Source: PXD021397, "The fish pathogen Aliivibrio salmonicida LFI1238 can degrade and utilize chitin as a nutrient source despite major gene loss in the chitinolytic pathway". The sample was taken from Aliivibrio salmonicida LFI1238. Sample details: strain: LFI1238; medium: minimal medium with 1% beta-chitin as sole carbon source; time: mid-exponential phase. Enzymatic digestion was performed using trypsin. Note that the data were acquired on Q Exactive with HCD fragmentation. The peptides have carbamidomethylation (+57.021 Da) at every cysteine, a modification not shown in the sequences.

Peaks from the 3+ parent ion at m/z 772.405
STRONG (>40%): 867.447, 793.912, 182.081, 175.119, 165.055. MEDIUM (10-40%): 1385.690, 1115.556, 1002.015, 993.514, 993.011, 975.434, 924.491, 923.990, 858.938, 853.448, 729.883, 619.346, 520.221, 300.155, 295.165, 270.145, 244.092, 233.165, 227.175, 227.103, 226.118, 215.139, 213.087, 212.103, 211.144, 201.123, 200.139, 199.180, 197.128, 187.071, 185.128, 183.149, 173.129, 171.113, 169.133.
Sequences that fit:
* KLFTEPESERLQQFISSIY | 0.90
Chemical formula: C106H163N25O33 | Backbone bonds with an ion: 7 of 18 | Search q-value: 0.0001 | Protein: Arginine/ornithine periplasmic binding protein-dependent transporter, ATP-binding component (aotP, B6EH60) | Protein positions: 238-256 | Order not shown by the fragments: K1-E5, P6-Q12
What each peak is:
793.912  b13++
867.447  b14++
182.081  y1+
729.883  b12++
619.346  b5+
1002.015  b17-H2O++
924.491  b15++ iso1
295.165  y2+
923.990  b15++
858.938  b14-NH3++